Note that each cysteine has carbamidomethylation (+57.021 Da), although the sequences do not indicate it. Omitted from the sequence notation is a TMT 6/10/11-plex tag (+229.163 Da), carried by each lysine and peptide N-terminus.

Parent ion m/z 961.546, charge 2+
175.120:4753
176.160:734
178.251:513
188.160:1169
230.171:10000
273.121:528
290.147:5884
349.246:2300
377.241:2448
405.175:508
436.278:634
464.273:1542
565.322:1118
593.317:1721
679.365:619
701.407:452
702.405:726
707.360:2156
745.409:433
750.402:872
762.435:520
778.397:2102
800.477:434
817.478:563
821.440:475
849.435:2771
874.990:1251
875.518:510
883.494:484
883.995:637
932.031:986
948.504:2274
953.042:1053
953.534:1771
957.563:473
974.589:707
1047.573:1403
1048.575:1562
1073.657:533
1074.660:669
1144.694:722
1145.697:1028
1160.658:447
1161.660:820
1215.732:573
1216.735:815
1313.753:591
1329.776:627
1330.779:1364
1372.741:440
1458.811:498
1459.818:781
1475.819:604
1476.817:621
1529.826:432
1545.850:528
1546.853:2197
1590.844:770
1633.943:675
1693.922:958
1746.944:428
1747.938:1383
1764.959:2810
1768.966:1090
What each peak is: 175.12 = y1, 290.15 = y2, 405.18 = y3, 762.44 = y4, 875.52 = y5, 974.59 = y6, 1073.66 = y7, 1144.69 = y8, 1215.73 = y9, 1329.78 = y10, 1458.81 = y11, 1545.85 = y12, 377.24 = b1, 464.27 = b2, 593.32 = b3, 707.36 = b4, 778.40 = b5, 849.44 = b6, 948.50 = b7, 1047.57 = b8, 1160.66 = b9, 273.12 = y2-NH3, 745.41 = y4-NH3, 957.56 = y6-NH3, 349.25 = a1, 436.28 = a2, 565.32 = a3, 679.37 = a4, 750.40 = a5, 821.44 = a6, 953.04 = prec-NH3²⁺, 701.41 = internal IKDD, 230.17 = cleaved tag, 1048.58 = b8+i, 1074.66 = y7+i, 1216.74 = y9+i, 1459.82 = y11+i
Best candidate: FSENAAVVIKDDR (prob. 99%)
Elemental formula: C79[13C]8H142N20[15N]2O26 | Calculated monoisotopic mass: 1921.0675 Da | Matched intensity: 69% | Bonds covered: 12 of 12 | Neutral mass: 1921.077 Da | Residues whose order the peaks leave open: none

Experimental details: In terms of species, the sample is from Desulfitobacterium hafniense DCB-2. Recorded for this sample: strain: DCB-2; material: cells; extract: OFF-Gel peptide fraction; fraction: 02. Digestion protease: trypsin. Measured on Orbitrap Fusion Lumos (HCD).